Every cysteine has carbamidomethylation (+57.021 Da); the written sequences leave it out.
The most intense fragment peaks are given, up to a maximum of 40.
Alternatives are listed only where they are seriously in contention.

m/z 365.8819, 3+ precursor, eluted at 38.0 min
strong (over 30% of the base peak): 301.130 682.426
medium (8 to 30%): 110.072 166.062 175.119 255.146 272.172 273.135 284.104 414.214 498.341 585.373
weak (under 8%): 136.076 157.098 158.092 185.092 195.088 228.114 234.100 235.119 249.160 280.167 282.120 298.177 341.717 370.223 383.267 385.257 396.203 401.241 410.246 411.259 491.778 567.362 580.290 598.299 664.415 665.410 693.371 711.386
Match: IYHPSILPR
Certainty: low
Runners-up: IYHPSLLPR (low)
Interpreted peaks, assuming the first: 175.119 [y(1)+] | 272.172 [y(2)+] | 385.257 [y(3)+] | 498.341 [y(4)+] | 585.373 [y(5)+] | 682.426 [y(6)+] | 341.717 [y(6)++] | 410.246 [y(7)++] | 491.778 [y(8)++] | 414.214 [b(3)+] | 598.299 [b(5)+] | 711.386 [b(6)+] | 158.092 [y(1)-NH3+] | 255.146 [y(2)-NH3+] | 567.362 [y(5)-H2O+] | 664.415 [y(6)-H2O+] | 401.241 [y(7)-H2O++] | 396.203 [b(3)-H2O+] | 580.290 [b(5)-H2O+] | 693.371 [b(6)-H2O+] | 249.160 [a(2)+] | 157.098 [PS-CO internal] | 185.092 [PS internal] | 235.119 [HP internal] | 273.135 [YH-CO internal] | 280.167 [PSI-H2O internal] | 298.177 [PSI internal] | 301.130 [YH internal] | 411.259 [PSIL internal] | 110.072 [imm H] | 136.076 [imm Y]

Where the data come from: Material from Homo sapiens was analysed. Peptide fragmentation: HCD.